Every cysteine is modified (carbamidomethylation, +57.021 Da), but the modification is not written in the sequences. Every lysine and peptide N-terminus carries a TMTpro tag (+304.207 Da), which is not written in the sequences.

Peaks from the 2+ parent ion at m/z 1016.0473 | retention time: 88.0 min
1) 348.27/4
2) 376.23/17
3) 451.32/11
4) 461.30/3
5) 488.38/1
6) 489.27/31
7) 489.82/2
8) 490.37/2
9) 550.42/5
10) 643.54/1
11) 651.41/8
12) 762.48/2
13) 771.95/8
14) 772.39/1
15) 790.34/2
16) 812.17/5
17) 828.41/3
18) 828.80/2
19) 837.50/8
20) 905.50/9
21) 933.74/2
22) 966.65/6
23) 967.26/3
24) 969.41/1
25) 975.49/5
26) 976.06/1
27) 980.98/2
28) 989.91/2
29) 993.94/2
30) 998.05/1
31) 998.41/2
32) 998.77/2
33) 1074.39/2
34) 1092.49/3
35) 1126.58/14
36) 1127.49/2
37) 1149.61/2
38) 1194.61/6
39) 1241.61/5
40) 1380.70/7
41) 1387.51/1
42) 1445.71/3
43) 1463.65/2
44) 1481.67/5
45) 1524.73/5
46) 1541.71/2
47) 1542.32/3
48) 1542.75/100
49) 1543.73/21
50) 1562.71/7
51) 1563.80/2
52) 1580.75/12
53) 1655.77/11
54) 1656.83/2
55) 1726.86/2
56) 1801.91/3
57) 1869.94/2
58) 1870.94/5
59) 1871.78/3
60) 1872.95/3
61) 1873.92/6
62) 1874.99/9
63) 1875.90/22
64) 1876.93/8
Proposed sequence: AIPGFDCEWTVK 99%
Calculated mass: 2030.0792 Da
Precursor error: +0.4 ppm
Cleavages seen: 10 of 11
Species: Streptomyces formicae
Measured neutral mass: 2030.080 Da
Specificity: one end was not made by the enzyme
Peak assignments:
1) 348.27/4 [a1]
2) 376.23/17 [b1]
3) 451.32/11 [y1]
4) 461.30/3 [a2]
5) 488.38/1 [?]
6) 489.27/31 [b2]
7) 489.82/2 [?]
8) 490.37/2 [?]
9) 550.42/5 [y2]
10) 643.54/1 [?]
11) 651.41/8 [y3]
12) 762.48/2 [?]
13) 771.95/8 [y10(2+)]
14) 772.39/1 [?]
15) 790.34/2 [b5]
16) 812.17/5 [?]
17) 828.41/3 [y11(2+)]
18) 828.80/2 [?]
19) 837.50/8 [y4]
20) 905.50/9 [b6]
21) 933.74/2 [?]
22) 966.65/6 [y5]
23) 967.26/3 [?]
24) 969.41/1 [?]
25) 975.49/5 [?]
26) 976.06/1 [?]
27) 980.98/2 [?]
28) 989.91/2 [?]
29) 993.94/2 [?]
30) 998.05/1 [?]
31) 998.41/2 [?]
32) 998.77/2 [?]
33) 1074.39/2 [?]
34) 1092.49/3 [?]
35) 1126.58/14 [y6]
36) 1127.49/2 [y6 M+1]
37) 1149.61/2 [?]
38) 1194.61/6 [b8]
39) 1241.61/5 [y7]
40) 1380.70/7 [b9]
41) 1387.51/1 [?]
42) 1445.71/3 [y9]
43) 1463.65/2 [b10-H2O]
44) 1481.67/5 [b10]
45) 1524.73/5 [y10-H2O]
46) 1541.71/2 [?]
47) 1542.32/3 [?]
48) 1542.75/100 [y10]
49) 1543.73/21 [y10 M+1]
50) 1562.71/7 [b11-H2O]
51) 1563.80/2 [b11-H2O M+1]
52) 1580.75/12 [b11]
53) 1655.77/11 [y11]
54) 1656.83/2 [y11 M+1]
55) 1726.86/2 [?]
56) 1801.91/3 [?]
57) 1869.94/2 [?]
58) 1870.94/5 [?]
59) 1871.78/3 [?]
60) 1872.95/3 [?]
61) 1873.92/6 [?]
62) 1874.99/9 [?]
63) 1875.90/22 [?]
64) 1876.93/8 [?]

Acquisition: Species of origin: Streptomyces formicae. Conditions of this sample: material: whole-cell biomass; medium: SFM agar; time: 5 days growth. Digest: trypsin. For these measurements the instrument was Orbitrap Eclipse and fragmentation was done by CID. The fragment scans are low resolution (about ±0.5 m/z).